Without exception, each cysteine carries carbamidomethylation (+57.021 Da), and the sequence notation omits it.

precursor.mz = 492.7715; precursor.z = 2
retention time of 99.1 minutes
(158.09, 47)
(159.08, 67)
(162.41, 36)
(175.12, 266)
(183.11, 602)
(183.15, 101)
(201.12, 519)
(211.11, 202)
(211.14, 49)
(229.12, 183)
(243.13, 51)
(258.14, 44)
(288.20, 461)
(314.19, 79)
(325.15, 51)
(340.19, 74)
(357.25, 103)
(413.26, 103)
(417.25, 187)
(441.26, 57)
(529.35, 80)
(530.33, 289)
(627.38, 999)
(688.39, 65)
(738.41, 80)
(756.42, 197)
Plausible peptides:
- EVEPLELR - secure
Modifications: none
Theoretical neutral mass: 983.5288 Da
Matched intensity: 76%
Measured neutral mass: 983.528 Da
Peptide ends: one end was not made by the enzyme
Order not shown by the fragments: E1-V2
Matched peaks: 158.09 y1-NH3+, 175.12 y1+, 183.15 internal PL-CO, 201.12 a2+, 211.11 b2-H2O+, 211.14 internal PL, 229.12 b2+, 243.13 internal LE, 288.20 y2+, 314.19 y5++, 340.19 internal EPL, 417.25 y3+, 530.33 y4+, 627.38 y5+, 738.41 y6-H2O+, 756.42 y6+

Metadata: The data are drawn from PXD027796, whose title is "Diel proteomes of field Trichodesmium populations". Recorded for this sample: organism: Trichodesmium; material: colonies of mixed morphology; setting: open ocean surface, subtropical Atlantic; extract: SDS protein extract, tryptic digest. The peptides result from digestion with trypsin. These spectra were measured on Q Exactive HF.